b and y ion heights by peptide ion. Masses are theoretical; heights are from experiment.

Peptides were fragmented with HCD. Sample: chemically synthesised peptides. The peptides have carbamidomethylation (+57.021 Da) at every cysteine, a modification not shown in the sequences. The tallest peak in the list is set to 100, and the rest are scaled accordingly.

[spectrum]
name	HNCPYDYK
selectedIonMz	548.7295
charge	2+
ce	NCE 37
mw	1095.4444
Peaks
147.113 (70) <y(1)>,
252.109 (72) <b(2)>,
255.100 (3) <b(4)^2>,
310.176 (100) <y(2)>,
336.632 (1) <b(5)^2>,
412.140 (50) <b(3)>,
425.203 (17) <y(3)>,
509.193 (7) <b(4)>,
588.266 (6) <y(4)>,
672.256 (10) <b(5)>,
685.319 (36) <y(5)>,
787.283 (40) <b(6)>,
845.350 (11) <y(6)>,
950.346 (2) <b(7)>,
959.393 (13) <y(7)>

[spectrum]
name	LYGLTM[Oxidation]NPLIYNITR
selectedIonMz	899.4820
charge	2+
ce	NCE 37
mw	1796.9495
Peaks
175.119 (10) <y(1)>,
276.167 (8) <y(2)>,
277.155 (19) <b(2)>,
334.176 (36) <b(3)>,
389.251 (5) <y(3)>,
447.260 (1) <b(4)>,
495.293 (3) <y(8)^2>,
503.294 (13) <y(4)>,
548.308 (1) <b(5)>,
666.357 (42) <y(5)>,
695.343 (1) <b(6)>,
779.441 (21) <y(6)>,
892.525 (11) <y(7)>,
989.578 (100) <y(8)>,
1103.621 (34) <y(9)>,
1250.656 (4) <y(10)>,
1351.704 (3) <y(11)>,
1521.809 (1) <y(13)>

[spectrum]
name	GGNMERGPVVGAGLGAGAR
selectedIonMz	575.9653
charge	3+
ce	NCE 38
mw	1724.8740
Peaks
115.050 (3) <b(2)>,
175.119 (46) <y(1)>,
229.093 (7) <b(3)>,
303.178 (14) <y(3)>,
374.215 (15) <y(4)>,
431.236 (100) <y(5)>,
544.320 (20) <y(6)>,
601.342 (72) <y(7)>,
645.277 (6) <b(6)>,
672.379 (23) <y(8)>,
683.881 (6) <y(15)^2>,
702.299 (17) <b(7)>,
729.400 (86) <y(9)>,
828.469 (17) <y(10)>,
898.420 (43) <b(9)>,
997.488 (12) <b(10)>,
1054.510 (9) <b(11)>,
1182.568 (16) <b(13)>

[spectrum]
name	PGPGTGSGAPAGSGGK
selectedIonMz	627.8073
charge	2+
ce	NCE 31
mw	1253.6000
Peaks
147.113 (3) <y(1)>,
155.081 (11) <b(2)>,
204.134 (4) <y(2)>,
252.134 (2) <b(3)>,
261.156 (6) <y(3)>,
309.156 (7) <b(4)>,
348.188 (4) <y(4)>,
405.209 (8) <y(5)>,
410.203 (5) <b(5)>,
467.225 (1) <b(6)>,
473.733 (2) <y(12)^2>,
476.246 (2) <y(6)>,
502.244 (1) <y(13)^2>,
550.770 (100) <y(14)^2>,
554.257 (2) <b(7)>,
573.299 (28) <y(7)>,
579.281 (35) <y(15)^2>,
611.278 (1) <b(8)>,
644.336 (4) <y(8)>,
682.315 (9) <b(9)>,
701.358 (12) <y(9)>,
779.368 (1) <b(10)>,
788.390 (9) <y(10)>,
845.411 (27) <y(11)>,
850.405 (2) <b(11)>,
907.427 (1) <b(12)>,
946.459 (12) <y(12)>,
994.459 (1) <b(13)>,
1003.480 (8) <y(13)>,
1051.480 (1) <b(14)>,
1100.533 (5) <y(14)>,
1108.502 (1) <b(15)>,
1157.555 (6) <y(15)>

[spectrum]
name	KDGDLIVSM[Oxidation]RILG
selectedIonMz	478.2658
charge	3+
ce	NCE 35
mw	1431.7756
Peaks
189.123 (17) <y(2)>,
244.129 (16) <b(2)>,
301.151 (4) <b(3)>,
302.207 (1) <y(3)>,
303.176 (1) <y(5)^2>,
321.676 (2) <b(6)^2>,
346.692 (4) <y(6)^2>,
396.226 (3) <y(7)^2>,
414.727 (1) <b(8)^2>,
416.178 (29) <b(4)>,
458.309 (10) <y(4)>,
529.262 (100) <b(5)>,
566.295 (22) <b(10)^2>,
605.344 (13) <y(5)>,
622.837 (6) <b(11)^2>,
642.346 (71) <b(6)>,
679.379 (1) <b(12)^2>,
692.376 (66) <y(6)>,
741.414 (4) <b(7)>,
791.444 (26) <y(7)>,
828.446 (1) <b(8)>

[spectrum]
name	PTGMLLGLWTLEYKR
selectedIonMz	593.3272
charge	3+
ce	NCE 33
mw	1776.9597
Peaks
175.119 (45) <y(1)>,
199.108 (51) <b(2)>,
256.129 (9) <b(3)>,
354.706 (8) <y(5)^2>,
387.170 (14) <b(4)>,
405.229 (10) <y(6)^2>,
466.277 (19) <y(3)>,
498.269 (12) <y(7)^2>,
500.254 (19) <b(5)>,
583.322 (13) <y(9)^2>,
595.320 (40) <y(4)>,
613.338 (8) <b(6)>,
639.864 (14) <y(10)^2>,
670.359 (22) <b(7)>,
696.406 (9) <y(11)^2>,
708.404 (41) <y(5)>,
783.443 (14) <b(8)>,
790.437 (16) <y(13)^2>,
809.452 (70) <y(6)>,
840.961 (100) <y(14)^2>,
995.531 (40) <y(7)>,
1108.615 (6) <y(8)>,
1165.636 (28) <y(9)>,
1278.720 (9) <y(10)>